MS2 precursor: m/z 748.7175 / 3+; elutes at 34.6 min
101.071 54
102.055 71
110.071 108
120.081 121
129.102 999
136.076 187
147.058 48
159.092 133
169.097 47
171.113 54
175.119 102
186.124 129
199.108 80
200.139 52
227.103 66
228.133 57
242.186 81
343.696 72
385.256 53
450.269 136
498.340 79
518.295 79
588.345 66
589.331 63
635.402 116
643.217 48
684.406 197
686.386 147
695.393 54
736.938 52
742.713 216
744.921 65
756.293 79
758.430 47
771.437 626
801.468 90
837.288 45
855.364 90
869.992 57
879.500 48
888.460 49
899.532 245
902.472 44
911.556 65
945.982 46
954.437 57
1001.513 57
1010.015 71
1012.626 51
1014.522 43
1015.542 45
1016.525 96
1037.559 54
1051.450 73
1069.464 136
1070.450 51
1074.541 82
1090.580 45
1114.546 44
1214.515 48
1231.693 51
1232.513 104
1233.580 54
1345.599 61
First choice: ESDC(+71.04)HLVVDYLKSGELPLR
Confidence in the match: fair
Measured neutral mass: 2243.131 Da
Annotation:
102.055 → a1
110.071 → imm H
136.076 → imm Y
175.119 → y1
242.186 → int. LK
385.256 → y3
450.269 → y8++
498.340 → y4
588.345 → y10++
643.217 → b5
684.406 → y6
686.386 → y12-H2O++
695.393 → y12++
742.713 → prec-H2O+++
744.921 → y13++
756.293 → b6
771.437 → y7
801.468 → y14++
855.364 → b7
869.992 → y15++
899.532 → y8
954.437 → b8
1012.626 → y9
1014.522 → y17++
1051.450 → b9-H2O
1069.464 → b9
1214.515 → b10-H2O
1232.513 → b10
1345.599 → b11

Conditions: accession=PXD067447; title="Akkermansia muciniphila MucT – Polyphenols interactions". The specimen is from Akkermansia muciniphila ATCC BAA-835. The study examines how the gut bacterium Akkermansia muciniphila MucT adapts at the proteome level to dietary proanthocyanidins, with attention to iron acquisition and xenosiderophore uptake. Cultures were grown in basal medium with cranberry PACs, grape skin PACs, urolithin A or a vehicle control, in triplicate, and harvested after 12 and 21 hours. Recorded for this sample: strain: MucT (ATCC BAA-835); material: cells; medium: basal medium; treatment: vehicle control; time: 21 h. Proteolysis: trypsin. Instrument = Orbitrap Exploris 480; fragmentation = HCD.